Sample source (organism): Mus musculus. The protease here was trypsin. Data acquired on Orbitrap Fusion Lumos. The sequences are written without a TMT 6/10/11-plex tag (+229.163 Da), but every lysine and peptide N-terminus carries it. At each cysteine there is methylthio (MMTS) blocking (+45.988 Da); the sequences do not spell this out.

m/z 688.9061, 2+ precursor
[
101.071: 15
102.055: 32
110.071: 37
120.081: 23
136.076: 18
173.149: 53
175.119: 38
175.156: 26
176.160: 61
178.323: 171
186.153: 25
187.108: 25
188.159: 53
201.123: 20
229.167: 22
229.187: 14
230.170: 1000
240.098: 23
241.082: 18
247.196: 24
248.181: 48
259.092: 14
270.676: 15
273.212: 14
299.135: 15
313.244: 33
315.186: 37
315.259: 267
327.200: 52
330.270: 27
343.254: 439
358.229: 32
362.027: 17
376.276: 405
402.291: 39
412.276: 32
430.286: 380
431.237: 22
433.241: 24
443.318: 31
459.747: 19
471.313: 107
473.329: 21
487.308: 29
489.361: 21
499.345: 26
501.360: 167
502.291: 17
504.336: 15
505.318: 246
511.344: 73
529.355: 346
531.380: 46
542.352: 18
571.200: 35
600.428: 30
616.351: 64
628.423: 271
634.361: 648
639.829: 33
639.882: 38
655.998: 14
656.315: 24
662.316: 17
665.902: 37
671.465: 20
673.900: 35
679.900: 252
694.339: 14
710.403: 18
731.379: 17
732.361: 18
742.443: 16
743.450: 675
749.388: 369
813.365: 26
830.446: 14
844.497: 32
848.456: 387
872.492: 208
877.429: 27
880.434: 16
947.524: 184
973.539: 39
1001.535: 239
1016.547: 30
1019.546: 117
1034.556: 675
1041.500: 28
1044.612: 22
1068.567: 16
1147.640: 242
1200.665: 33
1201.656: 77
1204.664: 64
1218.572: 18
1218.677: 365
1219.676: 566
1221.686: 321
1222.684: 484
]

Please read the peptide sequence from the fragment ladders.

Charge 2+ and m/z 688.9061 put the neutral mass of the precursor at 1375.798 Da.

Stepping through the y ions from the C-terminus, beginning from water plus a proton (19.018):
y1 376.276: +357.258 = K(+229.16)
y2 505.318: +129.042 = E
y3 634.361: +129.043 = a mass that would fit E
y4 749.388: +115.027 = D
y5 848.456: +99.068 = V
y6 947.524: +99.068 = V
y7 1034.556: +87.032 = S
From the final y ion to the full peptide (MH+): 342.25 = L/I with the terminal +229.16

b ladder as read from the N-terminus, with a proton (1.007) as the base:
b1 343.254: +342.247 = L/I with the terminal +229.16
b2 430.286: +87.032 = S
b3 529.355: +99.069 = V
b4 628.423: +99.068 = V
b5 743.450: +115.027 = D
b6 872.492: +129.042 = a mass that would fit E
b7 1001.535: +129.043 = E
From: last b ion; to: whole peptide (MH+ - H2O); difference: 357.26 = K(+229.16)

Combined: LSVVD<129.042>EK. These steps give only the mass of each gap. I and L are not distinguished.

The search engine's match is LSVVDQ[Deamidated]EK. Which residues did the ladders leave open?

The gap of 129.042 is Q[Deamidated], calculated 129.043.
The peptide's calculated mass is 1375.796 Da.

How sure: confident, 99%
Ion assignments: 102.055 (imm. E) | 187.108 (int. SV) | 230.170 (intact tag) | 241.082 (int. Q[Deamidated]E-H2O) | 259.092 (int. Q[Deamidated]E) | 315.259 (a1) | 343.254 (b1) | 376.276 (y1) | 402.291 (a2) | 412.276 (b2-H2O) | 430.286 (b2) | 487.308 (y2-H2O) | 501.360 (a3) | 505.318 (y2) | 511.344 (b3-H2O) | 529.355 (b3) | 600.428 (a4) | 616.351 (y3-H2O) | 628.423 (b4) | 634.361 (y3) | 679.900 (precursor-H2O^2) | 731.379 (y4-H2O) | 732.361 (y4-NH3) | 743.450 (b5) | 749.388 (y4) | 830.446 (y5-H2O) | 844.497 (a6) | 848.456 (y5) | 872.492 (b6) | 947.524 (y6) | 973.539 (a7) | 1001.535 (b7) | 1016.547 (y7-H2O) | 1034.556 (y7)